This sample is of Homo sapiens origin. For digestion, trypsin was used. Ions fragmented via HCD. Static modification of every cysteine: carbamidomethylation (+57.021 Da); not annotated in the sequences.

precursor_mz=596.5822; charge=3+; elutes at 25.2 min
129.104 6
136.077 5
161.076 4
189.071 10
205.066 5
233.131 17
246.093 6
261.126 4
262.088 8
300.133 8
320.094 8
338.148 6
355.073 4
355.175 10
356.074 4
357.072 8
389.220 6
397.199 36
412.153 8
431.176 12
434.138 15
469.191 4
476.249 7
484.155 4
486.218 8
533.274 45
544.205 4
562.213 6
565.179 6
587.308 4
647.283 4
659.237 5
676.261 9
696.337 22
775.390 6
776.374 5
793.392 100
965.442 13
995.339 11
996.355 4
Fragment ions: y4 at 389.220, y5 +S at 476.249, y6 +G at 533.274, y7 +Y at 696.337, y8 +P at 793.392, y8²⁺ at 397.199, y10 +GD at 965.442, b2 +MG at 189.071, b3 +G at 246.093, b6 +GGA at 431.176, b7 +M at 562.213, b8 +N at 676.261, b11 +M(+15.99)GD at 995.339, y1-H2O at 129.104, b7-H2O at 544.205, b8-NH3 at 659.237, a2 at 161.076, internal M(+15.99)G at 205.066, internal PY-CO at 233.131, internal PY at 261.126, internal NM(+15.99) at 262.088, internal M(+15.99)GD at 320.094, internal NM(+15.99)GD at 434.138, imm. Y at 136.077
Rank 1: MGGGGAMNM(+15.99)GDPYGSGGQK (prob. 99%)
Modifications: oxidation on M9
Molecular formula: C70H110N22O27S3
Intensity explained: 80%
From protein: Splicing factor, proline- and glutamine-rich (SFPQ, P23246)
Protein's organism: Homo sapiens
Measured neutral mass: 1786.725 Da
Order not fixed by the main ion series: M1-G2, G4-A6, G10-D11, G16-K19